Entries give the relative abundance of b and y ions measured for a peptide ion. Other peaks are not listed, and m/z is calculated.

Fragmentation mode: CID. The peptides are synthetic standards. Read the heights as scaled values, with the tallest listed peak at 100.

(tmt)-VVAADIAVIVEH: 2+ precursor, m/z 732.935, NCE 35
- 285.119 (14) [y2]
- 329.239 (8) [b1]
- 384.188 (23) [y3]
- 428.307 (14) [b2]
- 448.248 (2) [y8(2+)]
- 497.272 (16) [y4]
- 499.344 (14) [b3]
- 519.285 (3) [y10(2+)]
- 568.819 (9) [y11(2+)]
- 570.381 (10) [b4]
- 596.340 (13) [y5]
- 667.377 (14) [y6]
- 685.408 (61) [b5]
- 780.461 (14) [y7]
- 798.492 (35) [b6]
- 869.529 (59) [b7]
- 895.488 (7) [y8]
- 966.525 (5) [y9]
- 968.598 (100) [b8]
- 1037.563 (8) [y10]
- 1081.682 (64) [b9]
- 1136.631 (11) [y11]
- 1180.750 (61) [b10]
- 1309.793 (91) [b11]

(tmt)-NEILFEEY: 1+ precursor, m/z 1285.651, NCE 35
- 473.256 (29) [b2]
- 586.340 (43) [b3]
- 587.235 (2) [y4]
- 699.424 (60) [b4]
- 846.492 (51) [b5]
- 975.535 (76) [b6]
- 1104.578 (100) [b7]

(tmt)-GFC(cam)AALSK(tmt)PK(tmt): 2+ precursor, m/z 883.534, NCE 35
- 287.192 (1) [b1]
- 376.276 (41) [y1]
- 434.260 (26) [b2]
- 473.328 (100) [y2]
- 515.855 (5) [y5(2+)]
- 586.892 (14) [y7(2+)]
- 594.291 (21) [b3]
- 647.373 (48) [b8(2+)]
- 665.328 (38) [b4]
- 666.907 (10) [y8(2+)]
- 736.365 (76) [b5]
- 740.442 (20) [y9(2+)]
- 830.586 (24) [y3]
- 849.449 (55) [b6]
- 917.618 (50) [y4]
- 936.481 (19) [b7]
- 1030.703 (44) [y5]
- 1101.740 (28) [y6]
- 1172.777 (19) [y7]
- 1293.739 (77) [b8]
- 1332.807 (11) [y8]
- 1390.792 (4) [b9]
- 1479.876 (1) [y9]

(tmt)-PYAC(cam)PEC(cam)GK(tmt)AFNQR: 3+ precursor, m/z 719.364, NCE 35
- 303.178 (4) [y2]
- 327.223 (1) [b1]
- 417.220 (7) [y3]
- 490.286 (34) [b2]
- 496.796 (4) [y6(2+)]
- 525.306 (14) [y7(2+)]
- 561.323 (43) [b3]
- 564.289 (16) [y4]
- 605.322 (72) [y8(2+)]
- 635.326 (44) [y5]
- 669.843 (41) [y9(2+)]
- 721.354 (12) [b4]
- 761.383 (51) [b9(2+)]
- 796.902 (47) [b10(2+)]
- 798.385 (34) [y11(2+)]
- 818.407 (3) [b5]
- 833.903 (33) [y12(2+)]
- 870.436 (35) [b11(2+)]
- 915.435 (33) [y13(2+)]
- 927.458 (50) [b12(2+)]
- 947.449 (42) [b6]
- 991.487 (100) [b13(2+)]
- 992.584 (60) [y6]
- 1049.605 (9) [y7]
- 1107.480 (6) [b7]
- 1164.502 (2) [b8]
- 1209.636 (11) [y8]
- 1338.679 (2) [y9]
- 1435.731 (19) [y10]
- 1595.762 (4) [y11]
- 1666.799 (1) [y12]
- 1829.862 (1) [y13]

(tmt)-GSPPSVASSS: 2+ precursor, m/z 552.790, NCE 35
- 193.082 (18) [y2]
- 280.114 (18) [y3]
- 351.151 (88) [y4]
- 374.224 (41) [b2]
- 450.219 (29) [y5]
- 471.276 (24) [b3]
- 537.251 (47) [y6]
- 634.304 (12) [y7]
- 655.361 (29) [b5]
- 731.357 (24) [y8]
- 754.430 (100) [b6]
- 825.467 (100) [b7]
- 912.499 (59) [b8]

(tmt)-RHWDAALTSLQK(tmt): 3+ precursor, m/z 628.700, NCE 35
- 252.671 (2) [y2(2+)]
- 262.169 (2) [b2(2+)]
- 309.213 (2) [y3(2+)]
- 355.208 (5) [b3(2+)]
- 376.276 (52) [y1]
- 386.271 (8) [b1]
- 412.722 (100) [b4(2+)]
- 448.240 (21) [b5(2+)]
- 483.759 (62) [b6(2+)]
- 495.313 (2) [y7(2+)]
- 504.334 (70) [y2]
- 523.330 (4) [b2]
- 540.301 (78) [b7(2+)]
- 588.345 (1) [y9(2+)]
- 590.825 (40) [b8(2+)]
- 617.418 (52) [y3]
- 634.341 (15) [b9(2+)]
- 681.385 (2) [y10(2+)]
- 690.883 (25) [b10(2+)]
- 704.450 (46) [y4]
- 709.410 (1) [b3]
- 749.914 (6) [y11(2+)]
- 754.912 (57) [b11(2+)]
- 805.498 (46) [y5]
- 824.436 (8) [b4]
- 895.474 (2) [b5]
- 918.582 (8) [y6]
- 966.511 (8) [b6]
- 989.619 (3) [y7]
- 1060.656 (25) [y8]
- 1079.595 (8) [b7]
- 1175.683 (1) [y9]
- 1180.642 (2) [b8]
- 1267.674 (1) [b9]
- 1380.759 (1) [b10]

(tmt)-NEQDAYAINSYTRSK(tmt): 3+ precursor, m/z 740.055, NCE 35
- 344.213 (10) [b1]
- 376.276 (11) [y1]
- 442.264 (3) [y5(2+)]
- 463.308 (20) [y2]
- 473.256 (20) [b2]
- 485.780 (4) [y6(2+)]
- 542.801 (10) [y7(2+)]
- 599.343 (9) [y8(2+)]
- 601.314 (10) [b3]
- 619.409 (5) [y3]
- 634.862 (9) [y9(2+)]
- 716.341 (80) [b4]
- 720.457 (9) [y4]
- 751.912 (100) [y11(2+)]
- 787.378 (28) [b5]
- 809.425 (15) [y12(2+)]
- 873.455 (34) [y13(2+)]
- 878.429 (10) [b13(2+)]
- 883.520 (5) [y5]
- 921.945 (5) [b14(2+)]
- 937.976 (22) [y14(2+)]
- 950.442 (14) [b6]
- 970.552 (6) [y6]
- 1021.479 (37) [b7]
- 1084.595 (14) [y7]
- 1134.563 (11) [b8]
- 1197.679 (5) [y8]
- 1248.606 (5) [b9]
- 1268.716 (4) [y9]
- 1335.638 (1) [b10]
- 1431.779 (1) [y10]
- 1502.816 (1) [y11]

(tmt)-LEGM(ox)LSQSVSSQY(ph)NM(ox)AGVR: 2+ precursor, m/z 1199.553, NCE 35
- 343.254 (8) [b1]
- 402.246 (13) [y4]
- 472.297 (100) [b2]
- 529.318 (23) [b3]
- 549.281 (14) [y5]
- 561.226 (4) [y9(2+)]
- 663.324 (18) [y6]
- 676.354 (29) [b4]
- 697.792 (14) [y12(2+)]
- 761.821 (15) [y13(2+)]
- 789.438 (49) [b5]
- 805.337 (4) [y14(2+)]
- 861.879 (1) [y15(2+)]
- 876.470 (29) [b6]
- 906.354 (31) [y7]
- 935.397 (2) [y16(2+)]
- 963.908 (5) [y17(2+)]
- 1004.528 (76) [b7]
- 1028.429 (19) [y18(2+)]
- 1034.412 (9) [y8]
- 1091.560 (29) [b8]
- 1121.445 (99) [y9]
- 1190.629 (64) [b9]
- 1208.477 (50) [y10]
- 1277.661 (45) [b10]
- 1307.545 (22) [y11]
- 1364.693 (8) [b11]
- 1394.577 (80) [y12]
- 1492.751 (25) [b12]
- 1522.636 (4) [y13]
- 1609.668 (49) [y14]
- 1722.752 (18) [y15]
- 1735.781 (10) [b13]
- 1849.824 (6) [b14]
- 1926.809 (32) [y17]
- 1996.859 (6) [b15]

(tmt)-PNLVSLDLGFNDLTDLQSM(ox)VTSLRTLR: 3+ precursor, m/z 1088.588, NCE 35
- 554.350 (11) [b3]
- 653.418 (22) [b4]
- 710.901 (67) [y12(2+)]
- 740.450 (11) [b5]
- 875.480 (67) [y15(2+)]
- 968.561 (100) [b7]
- 1063.549 (11) [y18(2+)]
- 1148.602 (78) [y20(2+)]
- 1285.735 (11) [b10]
- 1306.173 (22) [y23(2+)]
- 1355.708 (22) [y24(2+)]
- 1514.805 (56) [b12]
- 1545.323 (11) [b26(2+)]
- 1843.964 (44) [b15]

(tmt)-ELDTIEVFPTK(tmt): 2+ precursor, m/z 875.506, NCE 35
- 359.213 (15) [b1]
- 376.276 (17) [y1]
- 472.297 (11) [b2]
- 477.323 (4) [y2]
- 574.376 (100) [y3]
- 587.324 (93) [b3]
- 688.371 (26) [b4]
- 721.445 (72) [y4]
- 801.456 (33) [b5]
- 820.513 (31) [y5]
- 930.498 (54) [b6]
- 949.556 (36) [y6]
- 1029.567 (65) [b7]
- 1062.640 (14) [y7]
- 1163.687 (60) [y8]
- 1176.635 (63) [b8]
- 1273.688 (1) [b9]
- 1278.714 (13) [y9]
- 1374.735 (3) [b10]
- 1391.798 (11) [y10]

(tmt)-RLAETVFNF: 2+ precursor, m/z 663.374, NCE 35
- 280.129 (4) [y2]
- 350.221 (5) [b4(2+)]
- 386.271 (2) [b1]
- 400.745 (2) [b5(2+)]
- 427.198 (3) [y3]
- 450.279 (12) [b6(2+)]
- 499.355 (5) [b2]
- 523.813 (12) [b7(2+)]
- 570.393 (3) [b3]
- 580.835 (100) [b8(2+)]
- 627.314 (2) [y5]
- 699.435 (5) [b4]
- 756.356 (1) [y6]
- 800.483 (2) [b5]
- 899.551 (13) [b6]
- 1046.620 (12) [b7]
- 1160.662 (2) [b8]

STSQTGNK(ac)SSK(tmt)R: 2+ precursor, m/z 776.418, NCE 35
- 467.217 (2) [b9(2+)]
- 495.798 (5) [y6(2+)]
- 505.225 (5) [b5]
- 510.733 (1) [b10(2+)]
- 524.309 (19) [y7(2+)]
- 532.377 (11) [y2]
- 562.247 (4) [b6]
- 574.833 (35) [y8(2+)]
- 619.409 (18) [y3]
- 638.862 (34) [y9(2+)]
- 676.290 (7) [b7]
- 682.378 (100) [y10(2+)]
- 689.362 (26) [b11(2+)]
- 706.441 (43) [y4]
- 732.902 (30) [y11(2+)]
- 846.395 (7) [b8]
- 876.546 (13) [y5]
- 933.427 (1) [b9]
- 990.589 (9) [y6]
- 1020.459 (2) [b10]
- 1047.611 (37) [y7]
- 1148.658 (29) [y8]
- 1276.717 (2) [y9]
- 1363.749 (3) [y10]
- 1377.717 (40) [b11]

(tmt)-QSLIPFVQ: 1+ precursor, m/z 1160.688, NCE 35
- 358.229 (4) [b1]
- 445.261 (10) [b2]
- 490.266 (4) [y4]
- 558.345 (32) [b3]
- 603.350 (2) [y5]
- 671.429 (100) [b4]
- 768.482 (3) [b5]
- 803.466 (4) [y7]
- 915.550 (14) [b6]
- 1014.619 (50) [b7]

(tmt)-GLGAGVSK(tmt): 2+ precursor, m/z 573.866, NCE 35
- 287.192 (29) [b1]
- 345.721 (15) [y5(2+)]
- 374.232 (3) [y6(2+)]
- 376.276 (100) [y1]
- 400.276 (38) [b2]
- 430.774 (4) [y7(2+)]
- 457.297 (28) [b3]
- 463.308 (68) [y2]
- 528.334 (56) [b4]
- 562.376 (24) [y3]
- 585.356 (19) [b5]
- 619.398 (63) [y4]
- 684.424 (45) [b6]
- 690.435 (24) [y5]
- 747.456 (71) [y6]
- 771.456 (29) [b7]
- 860.540 (41) [y7]